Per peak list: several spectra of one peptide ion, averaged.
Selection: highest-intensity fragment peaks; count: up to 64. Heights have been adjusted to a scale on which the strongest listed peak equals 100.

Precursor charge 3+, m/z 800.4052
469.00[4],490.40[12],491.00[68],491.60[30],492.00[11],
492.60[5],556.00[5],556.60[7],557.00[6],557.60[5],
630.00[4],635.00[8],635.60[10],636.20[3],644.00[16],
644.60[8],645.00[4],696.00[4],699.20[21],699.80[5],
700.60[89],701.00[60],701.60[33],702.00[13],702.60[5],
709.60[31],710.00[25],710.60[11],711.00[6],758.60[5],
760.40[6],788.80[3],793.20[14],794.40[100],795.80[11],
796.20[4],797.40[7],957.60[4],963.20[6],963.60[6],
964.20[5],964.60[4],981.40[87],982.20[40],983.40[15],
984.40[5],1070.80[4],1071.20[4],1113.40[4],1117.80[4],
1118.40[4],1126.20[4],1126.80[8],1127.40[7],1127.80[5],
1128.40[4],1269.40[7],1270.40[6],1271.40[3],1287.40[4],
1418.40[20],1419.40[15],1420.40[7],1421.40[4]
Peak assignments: y9 981.40, y9^2 491.60, y13^2 700.60, b13 1418.40, b13^2 709.60, b12-H2O^2 or y12^2 635.60, parent-H2O^3 794.40, b13 M+1 1419.40
Putative IDs: {"LQNLSDSIEEGTMPPELADVIK": "90%"}
Explained intensity: 40%
Residues the ladder does not order: L1-E9, E10-M13, P14-K22

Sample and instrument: The sample was prepared from Danio rerio. Fragmented by CID. MS2 resolution: low (0.5 m/z tolerance).